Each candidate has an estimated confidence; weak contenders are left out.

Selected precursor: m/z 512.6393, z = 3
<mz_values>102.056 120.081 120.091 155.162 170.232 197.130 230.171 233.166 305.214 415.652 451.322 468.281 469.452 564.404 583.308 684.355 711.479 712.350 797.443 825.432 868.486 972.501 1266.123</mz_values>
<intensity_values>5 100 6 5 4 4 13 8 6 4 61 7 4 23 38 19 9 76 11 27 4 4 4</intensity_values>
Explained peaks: 102.056 (E immonium); 120.081 (F immonium); 305.214 (intact tag); 451.322 (y1); 468.281 (b1); 564.404 (y2); 583.308 (b2); 684.355 (a3); 711.479 (y3); 712.350 (b3); 797.443 (a4); 825.432 (b4); 972.501 (b5)
Candidate sequences:
* (tmtpro)-YDEIFLK(tmtpro) - very strong
Modifications: a TMTpro tag on the N-terminus and a TMTpro tag on K7; Error: +4.5 ppm; Backbone bonds with an ion: 6 of 6; Source protein: Epidermal growth factor receptor substrate 15 (Eps15, P42567); Species: Mus musculus; Neutral mass: 1534.896 Da

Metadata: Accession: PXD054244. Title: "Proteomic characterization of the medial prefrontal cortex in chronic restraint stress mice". This one is from Mus musculus. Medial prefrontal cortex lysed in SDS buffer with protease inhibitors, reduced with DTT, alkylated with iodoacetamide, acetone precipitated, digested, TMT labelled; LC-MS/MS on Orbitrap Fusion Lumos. Experimental condition: material: medial prefrontal cortex. Enzymatic digestion was performed using trypsin. Tandem mass spectra were obtained on Orbitrap Fusion Lumos.